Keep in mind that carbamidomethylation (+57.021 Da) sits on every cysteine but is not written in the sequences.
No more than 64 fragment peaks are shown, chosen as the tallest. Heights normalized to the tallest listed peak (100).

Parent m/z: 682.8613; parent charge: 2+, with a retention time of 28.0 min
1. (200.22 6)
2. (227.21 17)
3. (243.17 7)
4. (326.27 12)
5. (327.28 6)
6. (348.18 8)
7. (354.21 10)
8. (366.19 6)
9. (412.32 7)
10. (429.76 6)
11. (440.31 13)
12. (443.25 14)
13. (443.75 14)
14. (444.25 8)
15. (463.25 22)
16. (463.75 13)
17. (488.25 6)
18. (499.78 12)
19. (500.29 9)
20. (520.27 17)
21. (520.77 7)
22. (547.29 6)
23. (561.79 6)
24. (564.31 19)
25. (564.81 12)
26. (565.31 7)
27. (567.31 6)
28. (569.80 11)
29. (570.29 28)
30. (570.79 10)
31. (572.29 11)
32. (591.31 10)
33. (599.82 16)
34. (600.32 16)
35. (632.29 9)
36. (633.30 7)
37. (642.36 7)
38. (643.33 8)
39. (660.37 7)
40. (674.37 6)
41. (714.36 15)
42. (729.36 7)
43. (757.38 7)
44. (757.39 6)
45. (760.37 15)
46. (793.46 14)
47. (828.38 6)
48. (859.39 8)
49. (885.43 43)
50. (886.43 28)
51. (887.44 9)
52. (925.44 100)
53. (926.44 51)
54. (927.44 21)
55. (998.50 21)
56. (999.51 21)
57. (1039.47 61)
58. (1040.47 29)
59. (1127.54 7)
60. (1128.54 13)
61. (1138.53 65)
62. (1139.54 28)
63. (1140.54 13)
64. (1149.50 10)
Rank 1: IIVNPNAAYDKF - 0.99
PTMs: none | Precursor error: -4.1 ppm | Bond coverage: 8 of 11 | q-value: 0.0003 | Taxon: Homo sapiens | Precursor neutral mass: 1363.708 Da | Termini: one end was not made by the enzyme
Peak labels: b2+ at 227.21 | b3+ at 326.27 | a4+ at 412.32 | b4+ at 440.31 | y8++ at 463.25 | b5-NH3+ at 520.27 | y10++ at 569.80 | y4+ at 572.29 | b11++ at 600.32 | y5+ at 643.33 | y6+ at 714.36 | b8+ at 793.46 | y7+ at 828.38 | y8+ at 925.44 | y8+ isotope at 926.44 | y9+ at 1039.47 | y9+ isotope at 1040.47 | y10+ at 1138.53 | y10+ isotope at 1139.54

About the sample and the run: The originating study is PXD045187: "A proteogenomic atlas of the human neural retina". Source organism: Homo sapiens. Sample details: material: neural retina; clinical group: healthy (no visual impairment). Cleavage enzyme: chymotrypsin. Spectrometer: timsTOF Pro 2. Low-resolution MS/MS; allow 0.5 m/z on fragment masses.